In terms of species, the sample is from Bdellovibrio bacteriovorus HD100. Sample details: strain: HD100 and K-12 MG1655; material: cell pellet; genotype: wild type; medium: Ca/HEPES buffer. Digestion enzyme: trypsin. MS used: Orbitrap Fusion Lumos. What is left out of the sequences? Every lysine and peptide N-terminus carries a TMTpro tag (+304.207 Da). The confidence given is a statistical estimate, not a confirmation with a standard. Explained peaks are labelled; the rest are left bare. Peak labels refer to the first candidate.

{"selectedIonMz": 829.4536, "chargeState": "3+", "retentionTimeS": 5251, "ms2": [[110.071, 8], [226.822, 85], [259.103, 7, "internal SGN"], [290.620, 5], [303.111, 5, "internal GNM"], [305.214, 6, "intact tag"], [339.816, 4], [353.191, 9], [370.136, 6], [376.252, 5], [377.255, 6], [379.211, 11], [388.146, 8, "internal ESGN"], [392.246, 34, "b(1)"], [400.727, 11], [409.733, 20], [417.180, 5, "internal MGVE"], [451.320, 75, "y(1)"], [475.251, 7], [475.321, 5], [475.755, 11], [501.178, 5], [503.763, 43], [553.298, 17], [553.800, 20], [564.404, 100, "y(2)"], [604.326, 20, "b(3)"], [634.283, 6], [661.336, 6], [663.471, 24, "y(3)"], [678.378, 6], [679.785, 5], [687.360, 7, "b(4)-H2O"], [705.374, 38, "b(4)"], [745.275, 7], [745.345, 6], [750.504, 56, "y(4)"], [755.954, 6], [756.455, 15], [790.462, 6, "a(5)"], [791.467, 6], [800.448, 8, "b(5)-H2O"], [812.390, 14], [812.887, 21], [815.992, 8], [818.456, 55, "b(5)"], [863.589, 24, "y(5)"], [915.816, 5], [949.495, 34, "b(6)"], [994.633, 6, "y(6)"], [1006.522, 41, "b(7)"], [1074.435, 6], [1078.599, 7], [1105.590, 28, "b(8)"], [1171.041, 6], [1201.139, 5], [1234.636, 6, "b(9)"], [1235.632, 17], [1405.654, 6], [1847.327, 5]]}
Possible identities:
1) SPDTLMGVESGNMLSVLK (0.99)
Formula: C95[13C]14H186N22[15N]4O34S2 | Theoretical neutral mass: 2485.3417 Da | Error: -1.1 ppm | Bonds covered: 14 of 17 | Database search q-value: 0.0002 | Source protein: Uncharacterized protein (Bd3023, Q6MIX2) | Organism: Bdellovibrio bacteriovorus | Precursor neutral mass: 2485.339 Da | Residues the ladder does not order: P2-D3, S10-N12